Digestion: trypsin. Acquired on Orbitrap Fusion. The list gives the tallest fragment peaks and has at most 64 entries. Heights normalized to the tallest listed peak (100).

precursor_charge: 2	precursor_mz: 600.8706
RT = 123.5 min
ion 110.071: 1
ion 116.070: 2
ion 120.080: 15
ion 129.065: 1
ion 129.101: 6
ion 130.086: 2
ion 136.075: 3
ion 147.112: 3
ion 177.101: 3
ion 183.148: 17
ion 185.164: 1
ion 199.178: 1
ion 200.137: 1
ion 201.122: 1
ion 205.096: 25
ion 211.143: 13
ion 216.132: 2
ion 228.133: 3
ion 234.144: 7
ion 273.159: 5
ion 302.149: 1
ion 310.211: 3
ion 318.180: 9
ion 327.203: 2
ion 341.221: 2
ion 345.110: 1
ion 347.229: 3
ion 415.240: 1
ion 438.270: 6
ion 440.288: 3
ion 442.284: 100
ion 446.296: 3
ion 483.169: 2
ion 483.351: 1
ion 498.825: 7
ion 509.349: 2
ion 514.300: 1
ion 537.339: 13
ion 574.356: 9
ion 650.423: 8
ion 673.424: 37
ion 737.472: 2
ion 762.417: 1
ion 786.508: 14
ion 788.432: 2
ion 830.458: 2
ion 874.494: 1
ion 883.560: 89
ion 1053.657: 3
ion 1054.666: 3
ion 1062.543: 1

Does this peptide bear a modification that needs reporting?
The answer is no.

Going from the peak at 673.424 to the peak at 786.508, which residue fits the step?
A difference of 113.084 is observed; it matches leucine or isoleucine (L/I), residue mass 113.084.

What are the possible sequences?
FGLPIVQVISK
Confidence: 99%

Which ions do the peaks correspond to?
147.112: y(1), 234.144: y(2), 347.229: y(3), 446.296: y(4), 574.356: y(5), 673.424: y(6), 786.508: y(7), 883.560: y(8), 442.284: y(8)^2, 498.825: y(9)^2, 1053.657: y(10), 205.096: b(2), 318.180: b(3), 129.101: y(1)-H2O, 130.086: y(1)-NH3, 216.132: y(2)-H2O, 177.101: a(2), 183.148: int(LP-CO), 200.137: int(VQ-CO), 201.122: int(IS), 211.143: int(LP), 228.133: int(VQ), 310.211: int(PIV), 327.203: int(VQV), 438.270: int(PIVQ), 440.288: int(IVQV), 537.339: int(PIVQV), 650.423: int(PIVQVI), 120.080: imm F, 1054.666: y(10) isotope

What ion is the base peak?
m/z 442.284 corresponds to y(8)^2, i.e. the last 8 residues (PIVQVISK), charge 2+.

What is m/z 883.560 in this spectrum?
The annotation at m/z 883.560 is y(8), which stands for the last 8 residues (PIVQVISK), charge 1+.